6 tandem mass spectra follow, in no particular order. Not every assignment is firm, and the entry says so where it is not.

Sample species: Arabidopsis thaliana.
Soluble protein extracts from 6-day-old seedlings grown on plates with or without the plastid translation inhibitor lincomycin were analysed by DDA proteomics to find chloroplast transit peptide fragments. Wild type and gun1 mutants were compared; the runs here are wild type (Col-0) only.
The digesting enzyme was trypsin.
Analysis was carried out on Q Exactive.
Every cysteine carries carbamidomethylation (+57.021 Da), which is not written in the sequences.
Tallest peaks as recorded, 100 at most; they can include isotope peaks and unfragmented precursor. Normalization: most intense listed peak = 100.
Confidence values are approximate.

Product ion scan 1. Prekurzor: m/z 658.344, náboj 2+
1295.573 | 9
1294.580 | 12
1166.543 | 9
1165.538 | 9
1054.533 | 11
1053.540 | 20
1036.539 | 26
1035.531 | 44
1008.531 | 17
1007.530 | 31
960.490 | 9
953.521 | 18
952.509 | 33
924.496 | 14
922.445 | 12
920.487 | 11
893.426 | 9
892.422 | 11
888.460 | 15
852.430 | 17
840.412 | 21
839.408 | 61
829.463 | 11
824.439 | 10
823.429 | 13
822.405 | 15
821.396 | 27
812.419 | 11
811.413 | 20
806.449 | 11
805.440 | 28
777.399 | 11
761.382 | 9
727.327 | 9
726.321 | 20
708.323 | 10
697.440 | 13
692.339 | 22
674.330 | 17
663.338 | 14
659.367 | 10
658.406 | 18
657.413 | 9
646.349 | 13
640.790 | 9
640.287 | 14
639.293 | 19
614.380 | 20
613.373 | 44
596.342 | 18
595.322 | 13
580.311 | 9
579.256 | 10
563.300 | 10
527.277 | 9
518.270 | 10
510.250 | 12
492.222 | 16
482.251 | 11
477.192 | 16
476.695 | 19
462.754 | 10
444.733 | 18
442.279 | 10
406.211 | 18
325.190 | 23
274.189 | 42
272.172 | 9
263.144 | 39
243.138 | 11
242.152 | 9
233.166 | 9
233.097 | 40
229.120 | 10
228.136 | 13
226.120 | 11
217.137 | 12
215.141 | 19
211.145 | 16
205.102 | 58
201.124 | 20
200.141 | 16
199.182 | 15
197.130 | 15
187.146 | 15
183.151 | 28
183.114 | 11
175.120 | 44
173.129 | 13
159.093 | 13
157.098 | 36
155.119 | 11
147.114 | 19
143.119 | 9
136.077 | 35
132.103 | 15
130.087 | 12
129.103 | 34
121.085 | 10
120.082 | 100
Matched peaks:
  132.103 y1
  263.144 y2
  510.250 b4
  639.293 b5
  726.321 b6
  839.408 b7
  952.509 b8
  1053.540 b9
  527.277 b9++
  708.323 b6-H2O
  821.396 b7-H2O
  1035.531 b9-H2O
  518.270 b9-H2O++
  217.137 a2
  482.251 a4
  811.413 a7
  924.496 a8
  492.222 PQHE internal
  579.256 PQHES internal
  692.339 PQHESL internal
  120.082 F immonium
  121.085 F immonium M+1
  727.327 b6 M+1
  812.419 a7 M+1
  822.405 b7-H2O M+1
  840.412 b7 M+1
  1036.539 b9-H2O M+1
Putative peptide: FPQHESLITML (confidence 99%)
Monoisotopic mass: 1314.6642 Da
Intensity explained: 33%
Bond coverage: 7 of 10
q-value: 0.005

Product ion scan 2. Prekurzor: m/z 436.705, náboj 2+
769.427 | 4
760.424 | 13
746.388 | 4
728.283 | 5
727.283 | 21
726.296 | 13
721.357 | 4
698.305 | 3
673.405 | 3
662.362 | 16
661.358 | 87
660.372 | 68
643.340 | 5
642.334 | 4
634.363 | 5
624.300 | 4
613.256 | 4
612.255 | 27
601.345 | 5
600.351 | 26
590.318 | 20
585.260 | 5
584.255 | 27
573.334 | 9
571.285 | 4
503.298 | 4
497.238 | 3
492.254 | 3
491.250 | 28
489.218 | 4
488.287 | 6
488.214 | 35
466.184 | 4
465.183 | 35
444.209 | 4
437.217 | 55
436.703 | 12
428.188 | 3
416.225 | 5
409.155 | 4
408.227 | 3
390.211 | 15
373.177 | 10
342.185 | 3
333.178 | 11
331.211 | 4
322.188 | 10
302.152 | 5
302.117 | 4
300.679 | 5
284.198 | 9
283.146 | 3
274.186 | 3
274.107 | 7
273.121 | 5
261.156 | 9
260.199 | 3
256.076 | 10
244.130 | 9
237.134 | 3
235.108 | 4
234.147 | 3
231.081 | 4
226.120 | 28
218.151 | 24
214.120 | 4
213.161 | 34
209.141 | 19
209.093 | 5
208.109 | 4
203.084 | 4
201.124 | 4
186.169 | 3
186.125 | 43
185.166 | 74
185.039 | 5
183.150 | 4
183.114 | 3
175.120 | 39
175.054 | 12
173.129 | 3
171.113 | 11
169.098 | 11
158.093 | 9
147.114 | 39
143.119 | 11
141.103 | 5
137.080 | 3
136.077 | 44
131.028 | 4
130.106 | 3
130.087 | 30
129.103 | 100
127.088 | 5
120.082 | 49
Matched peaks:
  147.114 y1
  261.156 y2
  408.227 y3
  571.285 y4
  642.334 y5
  231.081 b2
  302.117 b3
  465.183 b4
  612.255 b5
  726.296 b6
  129.103 y1-H2O
  130.087 y1-NH3
  244.130 y2-NH3
  203.084 a2
  584.255 a5
  698.305 a6
  428.188 parent-NH3++
  436.703 parent++
  120.082 F immonium
  136.077 Y immonium
  130.106 y1-H2O M+1
  137.080 Y immonium M+1
  466.184 b4 M+1
  585.260 a5 M+1
  613.256 b5 M+1
Putative peptide: M[Oxidation]T[Dehydrated]AYFNK (confidence 90%)
Monoisotopic mass: 871.3898 Da
Intensity explained: 32%
Bond coverage: 5 of 6
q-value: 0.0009

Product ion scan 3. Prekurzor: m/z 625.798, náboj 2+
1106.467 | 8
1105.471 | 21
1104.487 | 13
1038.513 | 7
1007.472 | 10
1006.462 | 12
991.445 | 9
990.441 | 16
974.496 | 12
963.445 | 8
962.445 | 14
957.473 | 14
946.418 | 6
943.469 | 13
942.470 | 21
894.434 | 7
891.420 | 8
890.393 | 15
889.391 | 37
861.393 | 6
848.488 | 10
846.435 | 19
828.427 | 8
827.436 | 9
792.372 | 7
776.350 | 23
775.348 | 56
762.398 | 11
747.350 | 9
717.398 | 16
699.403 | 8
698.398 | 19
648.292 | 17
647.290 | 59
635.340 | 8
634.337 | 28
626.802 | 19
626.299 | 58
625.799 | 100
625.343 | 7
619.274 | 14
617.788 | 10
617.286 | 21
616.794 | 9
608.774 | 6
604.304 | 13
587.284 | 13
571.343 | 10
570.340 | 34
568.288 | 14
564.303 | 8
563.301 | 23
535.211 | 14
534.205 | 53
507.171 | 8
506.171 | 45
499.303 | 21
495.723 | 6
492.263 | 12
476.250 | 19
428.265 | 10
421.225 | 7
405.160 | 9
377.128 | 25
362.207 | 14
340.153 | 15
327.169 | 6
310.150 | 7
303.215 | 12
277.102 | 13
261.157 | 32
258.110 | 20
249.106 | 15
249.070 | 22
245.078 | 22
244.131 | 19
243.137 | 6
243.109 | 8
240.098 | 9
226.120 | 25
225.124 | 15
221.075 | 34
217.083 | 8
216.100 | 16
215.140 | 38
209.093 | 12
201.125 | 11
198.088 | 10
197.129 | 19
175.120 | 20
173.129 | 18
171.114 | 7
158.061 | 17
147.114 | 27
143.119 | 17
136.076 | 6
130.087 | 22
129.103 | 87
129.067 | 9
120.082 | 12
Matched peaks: none
Putative peptide: no peptide assigned

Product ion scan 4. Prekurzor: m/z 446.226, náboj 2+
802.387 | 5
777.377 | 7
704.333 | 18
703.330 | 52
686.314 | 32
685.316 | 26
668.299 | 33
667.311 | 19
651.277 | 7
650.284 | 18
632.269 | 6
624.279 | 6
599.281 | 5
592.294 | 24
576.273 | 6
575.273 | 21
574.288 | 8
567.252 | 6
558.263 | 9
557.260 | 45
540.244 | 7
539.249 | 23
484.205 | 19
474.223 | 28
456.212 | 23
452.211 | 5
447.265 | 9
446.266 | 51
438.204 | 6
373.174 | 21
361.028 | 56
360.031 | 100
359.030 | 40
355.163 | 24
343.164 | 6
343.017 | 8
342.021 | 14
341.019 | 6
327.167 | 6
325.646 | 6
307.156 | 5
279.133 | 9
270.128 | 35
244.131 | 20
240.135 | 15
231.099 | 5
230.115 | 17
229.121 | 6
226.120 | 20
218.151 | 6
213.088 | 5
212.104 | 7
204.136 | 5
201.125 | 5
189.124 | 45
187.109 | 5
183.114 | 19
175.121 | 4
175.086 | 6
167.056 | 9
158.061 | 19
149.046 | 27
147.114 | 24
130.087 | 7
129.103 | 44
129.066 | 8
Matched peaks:
  189.124 y2
  244.131 b2
  373.174 b3
  474.223 b4
  575.273 b5
  703.330 b6
  226.120 b2-H2O
  355.163 b3-H2O
  456.212 b4-H2O
  557.260 b5-H2O
  279.133 b5-H2O++
  685.316 b6-H2O
  343.164 b6-H2O++
  558.263 b5-H2O M+1
  576.273 b5 M+1
  704.333 b6 M+1
Putative peptide: DKETTQVA (confidence 99%)
Monoisotopic mass: 890.4345 Da
Intensity explained: 31%
Bond coverage: 5 of 7
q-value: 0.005

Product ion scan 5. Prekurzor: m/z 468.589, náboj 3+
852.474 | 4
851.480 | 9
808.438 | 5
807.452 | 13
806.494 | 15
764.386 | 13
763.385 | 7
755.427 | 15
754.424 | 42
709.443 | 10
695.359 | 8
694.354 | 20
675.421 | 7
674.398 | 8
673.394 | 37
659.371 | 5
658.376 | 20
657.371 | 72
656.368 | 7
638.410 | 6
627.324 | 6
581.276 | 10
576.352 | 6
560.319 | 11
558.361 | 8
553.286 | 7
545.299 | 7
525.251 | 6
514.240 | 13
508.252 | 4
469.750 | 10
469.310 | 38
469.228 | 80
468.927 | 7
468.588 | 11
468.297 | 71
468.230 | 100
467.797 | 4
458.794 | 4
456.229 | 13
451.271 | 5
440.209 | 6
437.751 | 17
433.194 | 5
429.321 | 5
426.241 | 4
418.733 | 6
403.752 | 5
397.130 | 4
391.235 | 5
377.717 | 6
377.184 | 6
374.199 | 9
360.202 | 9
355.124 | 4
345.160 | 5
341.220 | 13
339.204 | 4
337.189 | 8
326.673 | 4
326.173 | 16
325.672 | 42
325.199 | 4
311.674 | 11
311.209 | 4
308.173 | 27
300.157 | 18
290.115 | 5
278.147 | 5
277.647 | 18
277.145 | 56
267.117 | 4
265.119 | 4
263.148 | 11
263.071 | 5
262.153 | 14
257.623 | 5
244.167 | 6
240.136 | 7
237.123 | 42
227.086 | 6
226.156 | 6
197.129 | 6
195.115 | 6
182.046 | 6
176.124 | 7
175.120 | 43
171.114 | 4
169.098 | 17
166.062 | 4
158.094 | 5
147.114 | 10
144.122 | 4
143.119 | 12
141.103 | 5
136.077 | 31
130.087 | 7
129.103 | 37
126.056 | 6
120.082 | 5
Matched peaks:
  175.120 y1
  560.319 y5
  657.371 y6
  754.424 y7
  377.717 y7++
  851.480 y8
  426.241 y8++
  456.229 b4
  553.286 b5
  277.145 b5++
  325.672 b6++
  374.199 b7++
  158.094 y1-NH3
  227.086 b2-H2O
  468.588 parent+++
  176.124 y1 M+1
  277.647 b5++ M+1
  278.147 b5++ M+2
  326.173 b6++ M+1
  326.673 b6++ M+2
  468.927 parent+++ M+1
  658.376 y6 M+1
  755.427 y7 M+1
Putative peptide: M[Oxidation]PT[Dehydrated]KPPPPSQAVR (confidence 80%); alternatively another sequence or form (confidence 20%)

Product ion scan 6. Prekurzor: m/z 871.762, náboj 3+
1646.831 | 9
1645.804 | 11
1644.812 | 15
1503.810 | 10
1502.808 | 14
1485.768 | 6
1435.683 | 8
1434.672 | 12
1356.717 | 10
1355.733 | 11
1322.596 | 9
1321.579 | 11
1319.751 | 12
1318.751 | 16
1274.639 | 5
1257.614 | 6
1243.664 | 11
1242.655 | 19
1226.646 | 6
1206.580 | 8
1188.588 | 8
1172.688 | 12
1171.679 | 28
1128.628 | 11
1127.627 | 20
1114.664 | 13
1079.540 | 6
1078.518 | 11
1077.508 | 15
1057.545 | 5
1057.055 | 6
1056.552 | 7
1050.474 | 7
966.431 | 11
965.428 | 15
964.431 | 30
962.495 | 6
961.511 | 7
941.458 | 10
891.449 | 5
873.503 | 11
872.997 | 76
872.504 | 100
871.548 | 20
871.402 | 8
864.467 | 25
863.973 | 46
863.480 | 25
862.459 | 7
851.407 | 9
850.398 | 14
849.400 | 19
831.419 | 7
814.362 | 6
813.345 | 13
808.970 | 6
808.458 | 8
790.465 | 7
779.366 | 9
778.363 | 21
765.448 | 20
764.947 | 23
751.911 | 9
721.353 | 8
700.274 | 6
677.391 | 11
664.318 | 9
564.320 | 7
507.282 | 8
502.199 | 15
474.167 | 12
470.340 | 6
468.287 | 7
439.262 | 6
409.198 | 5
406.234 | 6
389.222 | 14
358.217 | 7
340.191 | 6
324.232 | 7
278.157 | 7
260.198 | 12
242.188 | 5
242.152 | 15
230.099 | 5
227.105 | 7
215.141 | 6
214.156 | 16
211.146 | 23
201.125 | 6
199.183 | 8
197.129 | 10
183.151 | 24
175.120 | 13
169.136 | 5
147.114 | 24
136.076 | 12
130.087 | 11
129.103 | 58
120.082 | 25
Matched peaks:
  147.114 y1
  278.157 y2
  409.198 y3
  664.318 y6
  721.353 y7
  778.363 y8
  849.400 y9
  964.431 y10
  1077.508 y11
  1206.580 y12
  1321.579 y13
  1434.672 y14
  1644.812 y16
  1056.552 y20++
  502.199 b4
  129.103 y1-H2O
  130.087 y1-NH3
  779.366 y8 M+1
  850.398 y9 M+1
  851.407 y9 M+2
  965.428 y10 M+1
  966.431 y10 M+2
  1057.055 y20++ M+1
  1078.518 y11 M+1
  1435.683 y14 M+1
  1645.804 y16 M+1
Putative peptide: M[Oxidation]KED[Dehydrated]PELKPILDEIDAGGPSAMMK (confidence 45%); alternatively M[Oxidation]KE[Dehydrated]DPELKPILDEIDAGGPSAMMK (confidence 35%); alternatively another sequence or form (confidence 20%)
The fragments leave the site open.